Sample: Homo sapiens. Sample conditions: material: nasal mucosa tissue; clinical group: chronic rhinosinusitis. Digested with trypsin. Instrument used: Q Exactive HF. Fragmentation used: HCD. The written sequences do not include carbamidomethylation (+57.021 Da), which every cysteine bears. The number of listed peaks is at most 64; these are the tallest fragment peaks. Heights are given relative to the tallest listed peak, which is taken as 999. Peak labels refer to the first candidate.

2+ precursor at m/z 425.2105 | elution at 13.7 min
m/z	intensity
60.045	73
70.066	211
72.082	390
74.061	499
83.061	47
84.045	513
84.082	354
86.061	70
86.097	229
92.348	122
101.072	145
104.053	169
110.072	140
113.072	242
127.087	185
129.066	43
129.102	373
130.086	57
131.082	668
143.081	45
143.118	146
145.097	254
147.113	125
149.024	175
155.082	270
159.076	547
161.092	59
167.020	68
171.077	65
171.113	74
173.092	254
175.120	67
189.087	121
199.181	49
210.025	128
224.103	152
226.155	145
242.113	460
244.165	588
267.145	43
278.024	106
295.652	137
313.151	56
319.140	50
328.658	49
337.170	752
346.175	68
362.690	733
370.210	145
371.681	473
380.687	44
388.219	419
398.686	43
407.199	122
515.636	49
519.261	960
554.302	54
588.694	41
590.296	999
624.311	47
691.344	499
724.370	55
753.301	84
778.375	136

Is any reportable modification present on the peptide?
No, there is none to report.

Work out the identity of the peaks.
mz,ion
147.113,y1 +K
244.165,y2 +P
388.219,y4 +GS
519.261,y5 +M
590.296,y6 +A
295.652,y6^2
691.344,y7 +T
346.175,y7^2
778.375,y8 +S
159.076,b2 +AS
129.102,y1-H2O
130.086,y1-NH3
226.155,y2-H2O
370.210,y4-H2O
337.170,y7-H2O^2
380.687,y8-H2O^2
242.113,b3-H2O
313.151,b4-H2O
131.082,a2
145.097,int TA-CO
155.082,int TA-H2O
161.092,int ST-CO
171.077,int ST-H2O
173.092,int TA
189.087,int ST
60.045,imm. S
70.066,imm. P
74.061,imm. T
84.082,imm. K-NH3
104.053,imm. M

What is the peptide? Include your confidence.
{"ASTAMGSPK": "almost certain"}

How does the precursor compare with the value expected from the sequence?
Since the calculated m/z is 425.2104, the error works out to +0.3 ppm.